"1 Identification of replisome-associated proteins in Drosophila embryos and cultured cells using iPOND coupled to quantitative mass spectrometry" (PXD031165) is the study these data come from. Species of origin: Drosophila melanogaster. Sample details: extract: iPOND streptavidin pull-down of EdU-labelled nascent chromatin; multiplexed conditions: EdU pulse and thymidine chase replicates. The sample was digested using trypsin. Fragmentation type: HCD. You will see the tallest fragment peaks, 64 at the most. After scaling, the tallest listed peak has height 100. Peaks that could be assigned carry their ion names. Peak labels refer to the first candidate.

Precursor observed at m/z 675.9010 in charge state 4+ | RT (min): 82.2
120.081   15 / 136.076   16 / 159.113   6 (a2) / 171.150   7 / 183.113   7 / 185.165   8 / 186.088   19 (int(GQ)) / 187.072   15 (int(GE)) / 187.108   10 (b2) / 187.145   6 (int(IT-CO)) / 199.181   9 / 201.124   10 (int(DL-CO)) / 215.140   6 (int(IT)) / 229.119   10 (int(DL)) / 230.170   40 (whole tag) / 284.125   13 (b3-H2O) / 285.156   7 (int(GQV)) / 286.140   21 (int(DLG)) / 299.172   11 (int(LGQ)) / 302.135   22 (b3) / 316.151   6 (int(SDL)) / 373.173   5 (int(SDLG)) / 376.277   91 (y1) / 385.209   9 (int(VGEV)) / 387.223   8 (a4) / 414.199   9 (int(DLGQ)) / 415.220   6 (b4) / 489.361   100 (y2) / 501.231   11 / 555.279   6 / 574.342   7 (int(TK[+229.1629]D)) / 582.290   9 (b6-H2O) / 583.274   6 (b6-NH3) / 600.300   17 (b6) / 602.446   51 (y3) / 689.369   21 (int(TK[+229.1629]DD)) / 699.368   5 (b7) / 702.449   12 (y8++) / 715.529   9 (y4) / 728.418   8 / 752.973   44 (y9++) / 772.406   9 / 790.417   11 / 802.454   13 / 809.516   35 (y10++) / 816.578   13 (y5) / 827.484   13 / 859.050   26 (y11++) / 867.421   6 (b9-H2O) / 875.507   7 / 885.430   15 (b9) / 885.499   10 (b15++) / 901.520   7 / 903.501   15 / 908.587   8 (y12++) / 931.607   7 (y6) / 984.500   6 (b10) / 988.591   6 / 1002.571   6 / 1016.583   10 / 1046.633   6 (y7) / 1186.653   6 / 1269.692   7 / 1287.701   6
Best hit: VSDLGQVGEVVITK[+229.1629]DDTLLLK[+229.1629]
Certainty: 99%
Could also be: none
PTMs: a TMT 6/10/11-plex tag on K14 and a TMT 6/10/11-plex tag on K21
Elemental formula: C115[13C]8H212N26[15N]2O38
Monoisotopic mass: 2699.5726 Da
Precursor error: +0.8 ppm
Intensity explained: 79%
Backbone bonds with an ion: 17 of 20
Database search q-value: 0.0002
Protein: Heat shock protein 60A (Hsp60A, O02649)
Species: Drosophila melanogaster
Precursor neutral mass: 2699.575 Da
Residues whose order the peaks leave open: V1-S2, G5-Q6, G8-E9